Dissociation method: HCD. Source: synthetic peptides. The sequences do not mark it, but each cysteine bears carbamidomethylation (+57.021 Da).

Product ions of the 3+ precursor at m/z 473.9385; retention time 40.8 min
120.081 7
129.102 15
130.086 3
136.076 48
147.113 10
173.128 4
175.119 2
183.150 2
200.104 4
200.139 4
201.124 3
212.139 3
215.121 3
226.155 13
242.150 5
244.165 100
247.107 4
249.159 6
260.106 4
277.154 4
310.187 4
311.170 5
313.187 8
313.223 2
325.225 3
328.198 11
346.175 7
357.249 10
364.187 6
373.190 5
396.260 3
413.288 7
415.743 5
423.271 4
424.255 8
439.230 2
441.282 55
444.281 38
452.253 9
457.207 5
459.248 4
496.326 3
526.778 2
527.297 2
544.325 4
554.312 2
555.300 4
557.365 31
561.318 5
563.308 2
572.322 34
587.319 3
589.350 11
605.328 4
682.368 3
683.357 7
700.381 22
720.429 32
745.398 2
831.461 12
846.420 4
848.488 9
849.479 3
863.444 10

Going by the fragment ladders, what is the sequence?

For the precursor at m/z 473.9385 in charge state 3+, the neutral mass is 1418.794 Da.

For the y series, read from the C-terminus and start from water plus a proton (19.018):
y1 147.113: +128.095 = K
y2 244.165: +97.052 = P
y3 357.249: +113.084 = L/I
y4 444.281: +87.032 = S
y5 557.365: +113.084 = L/I
y6 720.429: +163.064 = Y
y7 848.488: +128.059 = Q
Remainder from the last y ion to MH+: 571.31 = a gap, not read here

The b series goes from the N-terminus, and its starting value is a proton (1.007):
b2 200.139: +199.132 = a mass that would fit A + K
b3 328.198: +128.059 = Q
b4 441.282: +113.084 = L/I
b5 572.322: +131.040 = M
b6 700.381: +128.059 = Q
b7 863.444: +163.063 = Y

The steps fix [gap 199.132]QLMQYLSLPK, where a mass stands for residues that they leave open. Leu and Ile weigh the same, so both are written L.

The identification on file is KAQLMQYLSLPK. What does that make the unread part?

The gap of 199.132 is KA, calculated 199.132.
Peptide mass: 1418.796 Da (calculated).

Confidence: confident
Identified fragments: {"129.102": "y1-H2O", "130.086": "y1-NH3", "136.076": "Imm-Y", "147.113": "y1", "173.128": "internal LS-CO", "200.104": "internal AQ", "200.139": "b2", "201.124": "internal LS", "212.139": "b4-H2O^2+", "226.155": "y2-H2O", "242.150": "internal QL", "244.165": "y2", "249.159": "internal YL-CO", "260.106": "internal MQ", "277.154": "internal YL", "310.187": "b3-H2O", "311.170": "b3-NH3", "313.187": "internal AQL", "328.198": "b3", "346.175": "internal YLS-H2O", "357.249": "y3", "364.187": "internal YLS", "373.190": "internal QLM", "413.288": "a4", "415.743": "y7-H2O^2+", "423.271": "b4-H2O", "424.255": "b4-NH3", "441.282": "b4", "444.281": "y4", "544.325": "a5", "554.312": "b5-H2O", "555.300": "b5-NH3", "557.365": "y5", "572.322": "b5", "682.368": "b6-H2O", "683.357": "b6-NH3", "700.381": "b6", "720.429": "y6", "831.461": "y7-NH3", "846.420": "b7-NH3", "848.488": "y7", "863.444": "b7"}